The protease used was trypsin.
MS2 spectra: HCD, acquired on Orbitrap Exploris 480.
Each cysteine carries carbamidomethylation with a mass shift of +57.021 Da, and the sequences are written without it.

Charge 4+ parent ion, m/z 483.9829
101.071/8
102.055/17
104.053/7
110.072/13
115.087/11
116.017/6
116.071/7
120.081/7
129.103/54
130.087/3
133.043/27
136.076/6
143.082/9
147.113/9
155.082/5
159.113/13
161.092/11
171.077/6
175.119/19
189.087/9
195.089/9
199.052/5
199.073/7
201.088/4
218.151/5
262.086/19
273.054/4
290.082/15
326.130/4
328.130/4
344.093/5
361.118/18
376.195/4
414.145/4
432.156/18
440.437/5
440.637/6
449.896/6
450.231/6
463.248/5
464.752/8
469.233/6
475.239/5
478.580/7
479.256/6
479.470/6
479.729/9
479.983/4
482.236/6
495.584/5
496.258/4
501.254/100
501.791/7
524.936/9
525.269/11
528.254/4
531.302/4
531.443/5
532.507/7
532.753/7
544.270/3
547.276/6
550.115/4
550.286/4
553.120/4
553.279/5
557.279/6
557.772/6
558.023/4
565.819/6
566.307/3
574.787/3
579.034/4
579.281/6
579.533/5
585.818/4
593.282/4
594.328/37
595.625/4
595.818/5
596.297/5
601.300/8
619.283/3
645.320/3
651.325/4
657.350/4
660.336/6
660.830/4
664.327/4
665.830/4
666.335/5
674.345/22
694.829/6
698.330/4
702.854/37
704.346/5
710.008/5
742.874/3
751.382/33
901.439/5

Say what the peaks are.
102.055: imm E, 104.053: imm M, 115.087: internal AA-CO, 133.043: a1, 143.082: internal AA, 155.082: internal PG, 175.119: y1, 201.088: internal EA, 262.086: a2, 290.082: b2, 361.118: b3, 414.145: b4-H2O, 432.156: b4, 449.896: y10 3+, 450.231: y10 3+ iso1, 479.729: precursor-NH3 4+, 479.983: precursor-NH3 4+ iso1, 501.254: y12 3+, 524.936: y13 3+, 525.269: y13 3+ iso1, 565.819: y8 2+, 585.818: y9-NH3 2+, 594.328: y9 2+, 665.830: y10-NH3 2+, 666.335: y10-NH3 2+ iso1, 674.345: y10 2+, 702.854: y11 2+, 742.874: y12-NH3 2+, 751.382: y12 2+

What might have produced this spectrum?
CEAAPGCGEWKRPMKR (prob. 99%)

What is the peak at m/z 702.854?
m/z 702.854 is identified as y11 2+, representing the last 11 residues (GCGEWKRPMKR), charge 2+.